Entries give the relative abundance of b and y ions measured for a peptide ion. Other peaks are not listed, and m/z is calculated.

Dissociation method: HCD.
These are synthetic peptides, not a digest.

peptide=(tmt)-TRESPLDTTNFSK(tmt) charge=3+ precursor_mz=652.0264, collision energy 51
244.163; 316 b2^2
308.684; 228 b3^2
331.218; 278 b1
352.200; 215 b4^2
376.276; 696 y1
400.727; 152 b5^2
457.269; 177 b6^2
463.308; 999 y2
487.319; 152 b2
514.782; 986 b7^2
565.306; 38 b8^2
610.376; 316 y3
616.362; 101 b3
703.394; 101 b4
724.419; 126 y4
800.446; 126 b5
825.467; 76 y5
913.530; 101 b6
926.514; 25 y6
1028.557; 329 b7

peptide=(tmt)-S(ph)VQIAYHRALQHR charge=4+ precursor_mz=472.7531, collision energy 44
175.119; 999 y1
306.511; 20 y7^3
312.178; 110 y2
390.733; 80 y6^2
397.169; 300 b1
422.239; 20 y10^3
459.262; 270 y7^2
496.237; 30 b2
540.794; 200 y8^2
553.320; 90 y4
576.313; 340 y9^2
624.296; 190 b3
624.358; 170 y5
632.855; 80 y10^2

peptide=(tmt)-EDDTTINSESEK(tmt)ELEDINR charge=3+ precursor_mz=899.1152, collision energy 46
175.119; 659 y1
289.162; 120 y2
359.213; 290 b1
402.246; 999 y3
474.240; 440 b2
517.273; 270 y4
589.267; 769 b3
623.354; 20 y8^2
646.315; 80 y5
690.314; 250 b4
759.400; 100 y6
791.362; 320 b5
888.442; 40 y7
904.446; 70 b6
1018.489; 50 b7
1245.700; 20 y8

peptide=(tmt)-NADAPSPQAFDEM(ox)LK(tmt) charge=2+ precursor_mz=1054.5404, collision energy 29
344.213; 70 b1
376.276; 170 y1
415.250; 90 b2
489.360; 60 y2
530.277; 999 b3
601.314; 490 b4
636.395; 50 y3
662.344; 40 y9^2
698.367; 20 b5
705.860; 10 y10^2
754.387; 50 y11^2
765.438; 160 y4
785.399; 190 b6
789.905; 10 y12^2
880.465; 60 y5
1010.510; 70 b8
1027.533; 50 y6
1081.548; 80 b9
1098.570; 60 y7
1228.616; 40 b10
1323.682; 100 y9
1343.643; 170 b11
1410.714; 20 y10
1472.686; 60 b12
1507.766; 260 y11
1578.803; 280 y12
1693.830; 40 y13
1732.805; 30 b14

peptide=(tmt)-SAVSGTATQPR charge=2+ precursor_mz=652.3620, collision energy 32
175.119; 380 y1
272.172; 400 y2
317.202; 629 b1
388.239; 470 b2
487.308; 639 b3
574.340; 260 b4
631.361; 290 b5
730.384; 230 y7
732.409; 240 b6
803.446; 360 b7
817.416; 999 y8
904.494; 250 b8
916.485; 470 y9
987.522; 460 y10
1032.552; 749 b9

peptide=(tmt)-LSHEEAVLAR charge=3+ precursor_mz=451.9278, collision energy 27
175.119; 220 y1
229.658; 10 y4^2
246.156; 170 y2
265.176; 10 y5^2
284.176; 869 b3^2
343.254; 100 b1
348.698; 999 b4^2
359.240; 539 y3
394.219; 20 y7^2
413.219; 959 b5^2
430.286; 490 b2
448.737; 799 b6^2
458.309; 460 y4
462.749; 40 y8^2
498.272; 120 b7^2
506.265; 30 y9^2
529.346; 729 y5
554.814; 20 b8^2
567.345; 450 b3
658.388; 569 y6
696.388; 30 b4
787.431; 230 y7

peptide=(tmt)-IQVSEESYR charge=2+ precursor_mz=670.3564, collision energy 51
175.119; 939 y1
338.182; 130 y2
343.254; 689 b1
425.214; 220 y3
471.313; 999 b2
554.257; 110 y4
570.381; 270 b3
657.413; 190 b4
683.299; 30 y5
770.332; 40 y6
786.456; 110 b5
869.400; 20 y7
915.498; 30 b6

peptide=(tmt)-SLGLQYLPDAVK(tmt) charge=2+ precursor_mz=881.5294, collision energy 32
317.202; 190 b1
376.276; 430 y1
430.286; 180 b2
475.344; 110 y2
487.308; 220 b3
546.381; 669 y3
600.392; 270 b4
661.408; 40 y4
728.450; 450 b5
758.461; 999 y5
871.545; 240 y6
891.514; 490 b6
1004.598; 599 b7
1034.608; 210 y7
1162.667; 100 y8
1216.677; 230 b9
1275.751; 30 y9
1287.715; 60 b10
1332.772; 100 y10
1386.783; 70 b11
1445.857; 50 y11

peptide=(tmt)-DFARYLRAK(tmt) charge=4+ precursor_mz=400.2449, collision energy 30
293.859; 10 y5^3
345.197; 410 b1
358.753; 60 y4^2
360.206; 100 b4^2
369.571; 30 y7^3
376.276; 100 y1
384.556; 80 b7^3
418.594; 999 y8^3
440.284; 260 y5^2
441.737; 80 b5^2
447.313; 90 y2
492.266; 150 b2
498.279; 60 b6^2
563.303; 40 b3

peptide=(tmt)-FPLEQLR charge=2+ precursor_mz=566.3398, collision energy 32
175.119; 300 y1
288.203; 30 y2
377.239; 509 b1
416.262; 160 y3
474.291; 30 b2
587.375; 200 b3
658.388; 30 y5
716.418; 360 b4
755.441; 999 y6
844.477; 330 b5
957.561; 150 b6

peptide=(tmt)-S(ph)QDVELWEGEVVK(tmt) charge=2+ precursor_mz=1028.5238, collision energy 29
376.276; 999 y1
397.169; 350 b1
475.344; 400 y2
525.227; 50 b2
574.413; 280 y3
640.254; 569 b3
659.366; 70 y9^2
703.455; 80 y4
739.323; 280 b4
760.477; 450 y5
868.365; 380 b5
889.519; 410 y6
981.449; 270 b6
1075.599; 410 y7
1167.528; 140 b7
1188.683; 280 y8
1296.571; 220 b8
1317.725; 380 y9
1416.794; 320 y10
1482.635; 100 b10
1531.821; 140 y11
1659.879; 120 y12
1680.772; 70 b12

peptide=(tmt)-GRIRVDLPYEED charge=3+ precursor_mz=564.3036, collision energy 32
134.045; 180 y1
263.087; 60 y2
356.743; 30 b4^2
392.130; 30 y3
463.790; 999 b6^2
568.859; 60 b8^2
650.390; 400 b9^2
714.912; 729 b10^2
765.330; 70 y6
779.433; 180 b11^2